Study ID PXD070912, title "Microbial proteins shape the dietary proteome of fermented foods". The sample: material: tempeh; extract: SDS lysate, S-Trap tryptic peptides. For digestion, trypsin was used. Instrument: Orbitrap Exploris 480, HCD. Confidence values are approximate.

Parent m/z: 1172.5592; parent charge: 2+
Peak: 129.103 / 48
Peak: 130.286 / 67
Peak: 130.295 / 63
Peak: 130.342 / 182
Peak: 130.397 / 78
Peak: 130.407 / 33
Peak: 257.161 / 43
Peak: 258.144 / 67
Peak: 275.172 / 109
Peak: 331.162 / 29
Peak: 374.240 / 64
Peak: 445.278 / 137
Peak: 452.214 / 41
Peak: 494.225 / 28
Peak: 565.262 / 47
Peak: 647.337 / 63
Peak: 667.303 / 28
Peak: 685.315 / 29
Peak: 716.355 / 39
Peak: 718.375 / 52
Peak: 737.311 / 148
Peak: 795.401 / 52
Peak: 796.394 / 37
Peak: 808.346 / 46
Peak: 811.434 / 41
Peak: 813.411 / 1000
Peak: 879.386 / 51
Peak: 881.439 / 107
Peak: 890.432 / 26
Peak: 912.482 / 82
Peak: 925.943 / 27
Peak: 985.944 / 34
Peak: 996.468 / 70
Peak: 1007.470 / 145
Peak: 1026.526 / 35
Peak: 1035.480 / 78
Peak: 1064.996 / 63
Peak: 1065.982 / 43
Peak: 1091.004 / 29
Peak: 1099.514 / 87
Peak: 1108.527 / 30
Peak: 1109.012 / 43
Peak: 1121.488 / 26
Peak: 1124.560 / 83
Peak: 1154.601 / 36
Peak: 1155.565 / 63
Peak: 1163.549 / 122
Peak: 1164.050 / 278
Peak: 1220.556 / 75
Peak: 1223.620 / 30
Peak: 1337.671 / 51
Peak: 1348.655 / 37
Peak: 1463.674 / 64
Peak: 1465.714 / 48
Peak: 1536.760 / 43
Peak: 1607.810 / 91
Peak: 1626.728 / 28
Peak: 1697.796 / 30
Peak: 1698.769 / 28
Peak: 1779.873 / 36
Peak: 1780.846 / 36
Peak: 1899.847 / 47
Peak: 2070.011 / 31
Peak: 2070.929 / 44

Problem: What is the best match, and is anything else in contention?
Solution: SKDYAGDAAQNVKDYASDAVQK (firm)

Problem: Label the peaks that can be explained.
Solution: 275.172 is y2 | 374.240 is y3 | 445.278 is y4 | 647.337 is y6 | 718.375 is y7 | 881.439 is y8 | 996.468 is y9 | 1124.560 is y10 | 1223.620 is y11 | 1337.671 is y12 | 1465.714 is y13 | 1536.760 is y14 | 1607.810 is y15 | 1779.873 is y17 | 890.432 is y17^2 | 925.943 is y18^2 | 1007.470 is y19^2 | 1064.996 is y20^2 | 331.162 is b3 | 494.225 is b4 | 565.262 is b5 | 737.311 is b7 | 808.346 is b8 | 879.386 is b9 | 1121.488 is b11 | 1220.556 is b12 | 1348.655 is b13 | 1463.674 is b14 | 1626.728 is b15 | 1697.796 is b16 | 1899.847 is b18 | 985.944 is b19^2 | 1035.480 is b20^2 | 1099.514 is b21^2 | 129.103 is y1-H2O | 257.161 is y2-H2O | 258.144 is y2-NH3 | 795.401 is y15-H2O^2 | 1091.004 is b21-NH3^2 | 1163.549 is parent-H2O^2 | 1164.050 is parent-NH3^2

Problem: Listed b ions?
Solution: b3, b4, b5, b7, b8, b9, b11, b12, b13, b14, b15, b16, b18, b19, b20 and b21.

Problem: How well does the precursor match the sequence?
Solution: Error +2.5 ppm vs. calculated m/z 1172.5562.

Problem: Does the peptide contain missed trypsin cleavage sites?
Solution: It contains 2, located after K2 and K13.

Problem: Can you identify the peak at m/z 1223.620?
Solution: m/z 1223.620 is y11: the last 11 residues (VKDYASDAVQK), charge 1+.